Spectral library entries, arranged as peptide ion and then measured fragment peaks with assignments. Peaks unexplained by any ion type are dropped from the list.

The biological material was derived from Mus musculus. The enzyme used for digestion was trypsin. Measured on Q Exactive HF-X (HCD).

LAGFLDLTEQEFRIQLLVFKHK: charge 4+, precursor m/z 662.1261
    {185.1286, 558} "b2"
    {201.1236, 278} "internal LD-CO"
    {205.0973, 317} "internal GF"
    {215.1392, 91} "internal LT"
    {229.1181, 242} "internal LD"
    {242.1500, 315} "b3"
    {266.1614, 272} "y2-H2O"
    {276.1343, 242} "internal AGF"
    {276.1711, 101} "internal FK"
    {284.1720, 532} "y2"
    {318.1803, 162} "internal GFL"
    {361.2229, 321} "a4"
    {376.1885, 133} "internal FLD"
    {389.2179, 150} "b4"
    {412.2679, 110} "y3"
    {433.2090, 219} "internal GFLD"
    {559.3367, 264} "y4"
    {617.3313, 140} "b6"
    {658.4044, 279} "y5"
    {714.9473, 248} "y11++"
    {771.4908, 221} "y6"
    {779.4671, 290} "y12++"
    {834.9827, 183} "y13-NH3++"
    {843.4996, 442} "y13++"
    {843.9941, 524} "y13++ isotope"
    {884.5731, 70} "y7"
    {899.0066, 184} "y14-H2O++"
    {908.0189, 638} "y14++"
    {950.0364, 180} "y15-NH3++"
    {958.5440, 999} "y15++"
    {1006.5746, 94} "y16-NH3++"
    {1015.0856, 507} "y16++"
    {1063.5956, 198} "y17-H2O++"
    {1072.5966, 872} "y17++"
    {1120.6222, 108} "y18-NH3++"
    {1129.1442, 349} "y18++"
Chance of being right: 99%

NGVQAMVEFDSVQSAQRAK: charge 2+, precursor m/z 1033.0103
    {172.0714, 319} "b2"
    {200.1026, 86} "internal QA"
    {228.1343, 60} "internal VQ"
    {243.1452, 114} "a3"
    {254.1121, 120} "b3-NH3"
    {271.1400, 703} "b3"
    {285.1552, 63} "internal GVQ"
    {331.1432, 141} "internal QAM"
    {356.1941, 56} "internal GVQA"
    {374.2511, 82} "y3"
    {382.1695, 48} "b4-NH3"
    {399.1988, 219} "b4"
    {430.2142, 60} "internal VQAM"
    {442.2387, 61} "a5"
    {453.2083, 238} "b5-NH3"
    {470.2357, 362} "b5"
    {502.3084, 95} "y4"
    {573.3469, 67} "y5"
    {584.2473, 232} "b6-NH3"
    {601.2754, 223} "b6"
    {660.3785, 253} "y6"
    {683.3239, 127} "b7-NH3"
    {700.3455, 134} "b7"
    {788.4341, 329} "y7"
    {798.3975, 58} "y14++"
    {812.3595, 47} "b8-NH3"
    {829.3837, 102} "b8"
    {833.9178, 106} "y15++"
    {889.4313, 188} "y16-NH3++"
    {897.9401, 235} "y16++"
    {947.4713, 99} "y17++"
    {974.5375, 582} "y9"
    {975.9803, 76} "y18++"
    {1024.0121, 118} "precursor-H2O++"
    {1024.4948, 317} "precursor-NH3++"
    {1089.5670, 362} "y10"
    {1236.6321, 607} "y11"
    {1347.6620, 101} "y12-H2O"
    {1365.6752, 999} "y12"
    {1464.7417, 784} "y13"
    {1578.7640, 81} "y14-NH3"
    {1595.7850, 527} "y14"
    {1666.8213, 522} "y15"
    {1794.8921, 259} "y16"
Chance of being right: 99%